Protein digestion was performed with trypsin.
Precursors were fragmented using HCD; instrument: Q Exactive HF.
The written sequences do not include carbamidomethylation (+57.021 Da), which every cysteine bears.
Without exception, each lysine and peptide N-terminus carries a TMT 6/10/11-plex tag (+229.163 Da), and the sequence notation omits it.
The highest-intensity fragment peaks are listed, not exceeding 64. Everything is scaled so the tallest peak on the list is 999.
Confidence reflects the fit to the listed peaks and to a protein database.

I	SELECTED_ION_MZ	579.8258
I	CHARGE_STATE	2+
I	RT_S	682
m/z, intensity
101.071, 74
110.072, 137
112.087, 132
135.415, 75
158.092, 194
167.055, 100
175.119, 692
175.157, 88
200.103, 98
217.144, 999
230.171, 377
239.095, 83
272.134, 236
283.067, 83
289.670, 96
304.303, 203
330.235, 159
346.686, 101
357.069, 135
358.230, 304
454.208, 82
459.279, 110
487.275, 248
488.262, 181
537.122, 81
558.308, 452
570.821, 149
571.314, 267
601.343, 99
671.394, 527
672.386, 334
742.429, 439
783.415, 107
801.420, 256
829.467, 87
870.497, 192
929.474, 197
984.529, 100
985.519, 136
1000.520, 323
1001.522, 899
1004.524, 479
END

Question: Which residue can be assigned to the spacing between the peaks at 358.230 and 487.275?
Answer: Spacing 129.045 -> glutamate (E), residue mass 129.043.

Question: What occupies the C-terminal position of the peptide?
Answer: Arginine, written R.

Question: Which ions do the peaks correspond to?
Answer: 175.119 -> y1 | 488.262 -> y4 | 601.343 -> y5 | 672.386 -> y6 | 801.420 -> y7 | 358.230 -> b1 | 487.275 -> b2 | 558.308 -> b3 | 671.394 -> b4 | 742.429 -> b5 | 870.497 -> b6 | 984.529 -> b7 | 158.092 -> y1-NH3 | 272.134 -> y2-NH3 | 783.415 -> y7-H2O | 330.235 -> a1 | 459.279 -> a2 | 570.821 -> p-H2O²⁺ | 571.314 -> p-NH3²⁺ | 200.103 -> int AQ | 101.071 -> imm Q | 112.087 -> imm R-NH3 | 230.171 -> tag ion

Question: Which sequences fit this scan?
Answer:
* QEAIAQNR | 99%

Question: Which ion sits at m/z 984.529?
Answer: m/z 984.529, ion b7, the first 7 residues (QEAIAQN), charge 1+.

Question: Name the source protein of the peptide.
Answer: Pre-mRNA-processing-splicing factor 8 (Prpf8, G3V6H2), residues 1394 to 1401.

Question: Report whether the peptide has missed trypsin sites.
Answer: No, none.